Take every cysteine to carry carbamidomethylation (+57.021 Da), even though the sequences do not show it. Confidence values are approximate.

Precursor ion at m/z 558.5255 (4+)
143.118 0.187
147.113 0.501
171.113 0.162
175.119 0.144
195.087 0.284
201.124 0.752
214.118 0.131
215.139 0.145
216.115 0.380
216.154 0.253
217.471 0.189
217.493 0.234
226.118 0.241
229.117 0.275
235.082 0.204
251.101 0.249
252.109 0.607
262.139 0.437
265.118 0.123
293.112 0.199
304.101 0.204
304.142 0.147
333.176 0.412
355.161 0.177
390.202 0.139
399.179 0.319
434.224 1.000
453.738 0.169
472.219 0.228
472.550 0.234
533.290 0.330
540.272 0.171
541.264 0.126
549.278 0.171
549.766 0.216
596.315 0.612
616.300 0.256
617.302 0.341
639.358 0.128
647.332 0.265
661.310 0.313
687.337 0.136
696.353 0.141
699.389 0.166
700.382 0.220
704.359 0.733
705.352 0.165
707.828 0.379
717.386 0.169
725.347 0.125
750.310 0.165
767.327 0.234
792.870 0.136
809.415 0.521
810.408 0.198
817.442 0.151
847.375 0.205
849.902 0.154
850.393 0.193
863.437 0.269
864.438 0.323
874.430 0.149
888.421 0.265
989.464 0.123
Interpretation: HGGPKDEERHVGDLGNVTADK
Est. probability: 0.99
Modifications: none | Molecular formula: C92H147N31O34 | Monoisotopic mass: 2230.0727 Da | Precursor error: +0.1 ppm | Intensity explained: 35% | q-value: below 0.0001 | Order not fixed by the main ion series: H1-G2, P4-D13
Annotation:
143.118 0.187 (n/a)
147.113 0.501 (y1+)
171.113 0.162 (n/a)
175.119 0.144 (n/a)
195.087 0.284 (b2+)
201.124 0.752 (n/a)
214.118 0.131 (n/a)
215.139 0.145 (n/a)
216.115 0.380 (n/a)
216.154 0.253 (n/a)
217.471 0.189 (n/a)
217.493 0.234 (n/a)
226.118 0.241 (n/a)
229.117 0.275 (n/a)
235.082 0.204 (n/a)
251.101 0.249 (n/a)
252.109 0.607 (b3+)
262.139 0.437 (y2+)
265.118 0.123 (n/a)
293.112 0.199 (n/a)
304.101 0.204 (n/a)
304.142 0.147 (n/a)
333.176 0.412 (y3+)
355.161 0.177 (n/a)
390.202 0.139 (n/a)
399.179 0.319 (n/a)
434.224 1.000 (y4+)
453.738 0.169 (n/a)
472.219 0.228 (b13+++)
472.550 0.234 (b13+++ isotope)
533.290 0.330 (y5+)
540.272 0.171 (n/a)
541.264 0.126 (n/a)
549.278 0.171 (n/a)
549.766 0.216 (n/a)
596.315 0.612 (n/a)
616.300 0.256 (n/a)
617.302 0.341 (n/a)
639.358 0.128 (n/a)
647.332 0.265 (y6+)
661.310 0.313 (n/a)
687.337 0.136 (y7-NH3+)
696.353 0.141 (n/a)
699.389 0.166 (n/a)
700.382 0.220 (n/a)
704.359 0.733 (y7+)
705.352 0.165 (n/a)
707.828 0.379 (b13++)
717.386 0.169 (n/a)
725.347 0.125 (n/a)
750.310 0.165 (n/a)
767.327 0.234 (n/a)
792.870 0.136 (b15++)
809.415 0.521 (n/a)
810.408 0.198 (n/a)
817.442 0.151 (y8+)
847.375 0.205 (n/a)
849.902 0.154 (b16++)
850.393 0.193 (n/a)
863.437 0.269 (n/a)
864.438 0.323 (n/a)
874.430 0.149 (n/a)
888.421 0.265 (n/a)
989.464 0.123 (n/a)

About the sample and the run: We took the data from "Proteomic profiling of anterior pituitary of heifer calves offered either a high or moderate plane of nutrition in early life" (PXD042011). Organism of origin: Bos taurus. Sample details: material: anterior pituitary; time: 21 weeks of age. Protease: trypsin. Which instrument and fragmentation? Q Exactive HF and HCD.